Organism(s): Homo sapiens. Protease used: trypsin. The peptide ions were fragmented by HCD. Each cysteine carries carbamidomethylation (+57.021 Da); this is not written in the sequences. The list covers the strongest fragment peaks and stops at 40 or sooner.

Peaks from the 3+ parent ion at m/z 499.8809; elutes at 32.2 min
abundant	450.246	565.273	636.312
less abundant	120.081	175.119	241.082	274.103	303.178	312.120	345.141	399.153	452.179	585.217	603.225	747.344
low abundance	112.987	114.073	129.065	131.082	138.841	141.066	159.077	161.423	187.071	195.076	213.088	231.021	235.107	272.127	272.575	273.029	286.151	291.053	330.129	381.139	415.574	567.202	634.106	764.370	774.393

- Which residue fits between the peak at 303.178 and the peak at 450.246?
  Delta = 147.068; match: phenylalanine (F) (residue mass 147.068).

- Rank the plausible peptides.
  1. EEASADMQADFQR | very strong

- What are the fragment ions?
  120.081 is F immonium, 131.082 is internal AS-CO, 141.066 is internal AS-H2O, 159.077 is internal AS, 175.119 is y1, 187.071 is internal AD, 241.082 is b2-H2O, 274.103 is internal SAD, 286.151 is y2-NH3, 303.178 is y2, 312.120 is b3-H2O, 330.129 is b3, 345.141 is internal ASAD, 399.153 is b4-H2O, 450.246 is y3, 565.273 is y4, 585.217 is b6-H2O, 603.225 is b6, 636.312 is y5, 747.344 is y6-NH3, 764.370 is y6

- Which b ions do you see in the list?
  b3 and b6.

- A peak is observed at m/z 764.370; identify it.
  m/z: 764.370 | Ion: y6 | Description: the last 6 residues (QADFQR), charge 1+